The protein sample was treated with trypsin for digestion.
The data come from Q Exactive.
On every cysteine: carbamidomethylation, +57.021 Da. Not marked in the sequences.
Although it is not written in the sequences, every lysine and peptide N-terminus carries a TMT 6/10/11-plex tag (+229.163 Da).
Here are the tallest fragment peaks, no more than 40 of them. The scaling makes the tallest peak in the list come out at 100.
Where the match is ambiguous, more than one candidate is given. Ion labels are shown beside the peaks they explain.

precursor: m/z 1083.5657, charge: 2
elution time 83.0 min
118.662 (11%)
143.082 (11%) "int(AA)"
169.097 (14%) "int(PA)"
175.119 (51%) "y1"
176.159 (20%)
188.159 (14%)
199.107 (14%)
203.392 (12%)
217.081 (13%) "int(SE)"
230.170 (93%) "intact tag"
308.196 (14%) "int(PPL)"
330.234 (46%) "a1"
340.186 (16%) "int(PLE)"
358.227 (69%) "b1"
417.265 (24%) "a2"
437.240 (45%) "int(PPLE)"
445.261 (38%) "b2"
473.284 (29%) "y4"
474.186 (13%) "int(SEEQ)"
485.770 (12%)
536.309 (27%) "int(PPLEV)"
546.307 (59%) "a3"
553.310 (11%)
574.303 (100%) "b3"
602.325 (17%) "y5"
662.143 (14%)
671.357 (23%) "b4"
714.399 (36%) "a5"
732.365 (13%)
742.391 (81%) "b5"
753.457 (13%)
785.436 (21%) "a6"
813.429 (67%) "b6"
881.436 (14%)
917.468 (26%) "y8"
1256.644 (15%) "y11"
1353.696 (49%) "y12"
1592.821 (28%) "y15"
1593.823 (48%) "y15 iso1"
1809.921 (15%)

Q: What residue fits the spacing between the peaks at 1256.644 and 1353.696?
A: The interval measures 97.052 and matches proline (P), residue mass 97.053.

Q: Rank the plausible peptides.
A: QSEPAAPPLEVSEEQVAR
Confidence in the match: confident
Runners-up: nothing close

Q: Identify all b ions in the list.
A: b1, b2, b3, b4, b5 and b6.

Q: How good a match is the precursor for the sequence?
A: The theoretical value, m/z 1083.5656, yields a relative error of +0.1 ppm.